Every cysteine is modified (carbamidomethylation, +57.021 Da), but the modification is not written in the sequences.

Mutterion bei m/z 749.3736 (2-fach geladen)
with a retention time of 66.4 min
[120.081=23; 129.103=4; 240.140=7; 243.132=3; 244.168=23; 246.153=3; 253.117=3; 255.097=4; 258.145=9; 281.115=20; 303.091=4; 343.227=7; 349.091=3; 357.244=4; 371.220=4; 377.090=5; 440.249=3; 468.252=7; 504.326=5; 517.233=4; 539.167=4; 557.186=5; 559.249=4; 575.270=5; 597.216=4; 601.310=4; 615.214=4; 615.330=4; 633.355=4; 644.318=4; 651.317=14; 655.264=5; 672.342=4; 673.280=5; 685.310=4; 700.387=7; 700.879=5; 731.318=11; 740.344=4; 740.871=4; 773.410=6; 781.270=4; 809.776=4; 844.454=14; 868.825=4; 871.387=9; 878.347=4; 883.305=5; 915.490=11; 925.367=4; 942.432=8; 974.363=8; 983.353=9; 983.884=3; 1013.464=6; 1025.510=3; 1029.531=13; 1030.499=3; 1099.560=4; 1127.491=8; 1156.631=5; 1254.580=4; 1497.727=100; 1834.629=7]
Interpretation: ISGLNAAS(+79.97)AEFLPK
How sure: 99%
Modified residues: phosphorylation on S8
Chemical formula: C64H105N16O23P
Bond coverage: 9 of 13
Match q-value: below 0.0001
Measured neutral mass: 1496.733 Da
Identified fragments:
imm F 120.081
y1-H2O 129.103
y2 244.168
b3 258.145
y3 357.244
b5-NH3 468.252
y4 504.326
y5 633.355
precursor-H3PO4 2+ 700.387
precursor-NH3 2+ 740.871
y7-H3PO4 773.410
y8-H3PO4 844.454
y7 871.387
y9-H3PO4 915.490
y8 942.432
y9 1013.464
y10-H3PO4 1029.531
y10 1127.491
b12 1254.580
precursor 1497.727

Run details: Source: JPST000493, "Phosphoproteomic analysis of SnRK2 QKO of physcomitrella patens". Sample details: organism: Physcomitrella patens. Protease used: trypsin. The spectra were recorded on TripleTOF 5600.